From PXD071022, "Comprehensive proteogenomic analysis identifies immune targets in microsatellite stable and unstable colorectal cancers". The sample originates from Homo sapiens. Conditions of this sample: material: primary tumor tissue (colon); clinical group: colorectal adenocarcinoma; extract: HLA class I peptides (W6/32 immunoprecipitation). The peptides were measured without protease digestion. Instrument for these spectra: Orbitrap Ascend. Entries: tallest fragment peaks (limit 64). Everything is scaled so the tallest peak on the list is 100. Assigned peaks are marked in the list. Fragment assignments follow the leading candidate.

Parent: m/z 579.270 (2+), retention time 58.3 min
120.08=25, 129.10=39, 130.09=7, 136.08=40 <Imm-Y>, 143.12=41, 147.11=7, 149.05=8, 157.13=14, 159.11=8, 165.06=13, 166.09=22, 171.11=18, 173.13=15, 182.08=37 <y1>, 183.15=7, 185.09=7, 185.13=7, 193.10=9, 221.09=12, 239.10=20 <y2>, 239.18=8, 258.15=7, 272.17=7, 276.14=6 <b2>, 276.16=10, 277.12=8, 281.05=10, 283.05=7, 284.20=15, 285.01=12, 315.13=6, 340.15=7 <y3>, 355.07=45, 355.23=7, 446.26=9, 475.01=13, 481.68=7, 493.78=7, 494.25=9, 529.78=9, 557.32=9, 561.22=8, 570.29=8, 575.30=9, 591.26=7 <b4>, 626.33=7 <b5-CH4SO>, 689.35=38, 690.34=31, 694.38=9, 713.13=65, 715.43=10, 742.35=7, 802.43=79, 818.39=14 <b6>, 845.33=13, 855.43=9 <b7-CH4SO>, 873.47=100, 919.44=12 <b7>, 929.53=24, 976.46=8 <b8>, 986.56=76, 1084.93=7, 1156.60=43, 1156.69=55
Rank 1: KM[Oxidation]WEVQTGY [strong]
PTMs: oxidation on M2 | Bonds covered: 5 of 8 | Neutral mass: 1156.525 Da | Order not fixed by the main ion series: K1-M2, W3-E4, V5-Q6
Looks chimeric with: AVIAINEAVEK (2+, m/z 578.83): 147.11 -> y1, 171.11 -> b2, 276.16 -> y2, 284.20 -> b3, 355.23 -> b4, 446.26 -> y4, 575.30 -> y5, 689.35 -> y6, 802.43 -> y7, 873.47 -> y8, 986.56 -> y9